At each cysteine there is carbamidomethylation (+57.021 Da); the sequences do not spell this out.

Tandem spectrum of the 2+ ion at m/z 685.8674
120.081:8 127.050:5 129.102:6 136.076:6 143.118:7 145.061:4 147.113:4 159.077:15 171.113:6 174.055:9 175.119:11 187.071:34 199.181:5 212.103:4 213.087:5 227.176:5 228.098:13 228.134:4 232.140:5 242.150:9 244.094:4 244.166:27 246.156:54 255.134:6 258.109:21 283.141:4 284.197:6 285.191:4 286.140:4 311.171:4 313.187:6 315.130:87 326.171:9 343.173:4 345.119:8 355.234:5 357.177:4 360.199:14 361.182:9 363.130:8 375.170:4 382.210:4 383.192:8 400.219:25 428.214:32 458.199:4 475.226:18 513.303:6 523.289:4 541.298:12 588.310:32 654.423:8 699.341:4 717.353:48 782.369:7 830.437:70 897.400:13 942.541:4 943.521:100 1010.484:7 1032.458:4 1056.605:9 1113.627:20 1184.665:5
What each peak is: 143.118 (int(GI-CO)); 159.077 (a2); 171.113 (int(GI)); 175.119 (y1); 187.071 (b2); 199.181 (int(IL-CO)); 227.176 (int(IL)); 228.134 (int(IN)); 242.150 (int(AGI)); 246.156 (y2); 258.109 (b3); 284.197 (int(GIL)); 313.187 (int(AAGI)); 315.130 (b4); 343.173 (y3-H2O); 355.234 (int(AGIL)); 357.177 (int(EIN)); 361.182 (y3); 400.219 (a5); 428.214 (b5); 458.199 (y4-NH3); 475.226 (y4); 513.303 (a6); 523.289 (b6-H2O); 541.298 (b6); 588.310 (y5); 699.341 (y6-H2O); 717.353 (y6); 830.437 (y7); 943.521 (y8); 1056.605 (y9); 1113.627 (y10); 1184.665 (y11)
Suggested sequence: DAAGILLEINN[Deamidated]AR
Posterior probability: 0.50
Next best: DAAGILLEIN[Deamidated]NAR [0.45]
Same sequence; the site is what is uncertain.
Precursor neutral mass: 1369.720 Da

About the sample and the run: Species sampled: Cupriavidus necator H16. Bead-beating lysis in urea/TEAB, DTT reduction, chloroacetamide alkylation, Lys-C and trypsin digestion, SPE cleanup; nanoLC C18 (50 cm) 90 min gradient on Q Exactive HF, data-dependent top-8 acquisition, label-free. Experimental condition: strain: H16 (DSM 428); genome: GCA_000009285.2; material: whole cells; setting: chemostat steady state; medium: minimal medium, ammonium limitation (fructose carbon source); dilution rate: 0.25 per hour. The enzyme used for digestion was trypsin. Acquired on Q Exactive HF with HCD.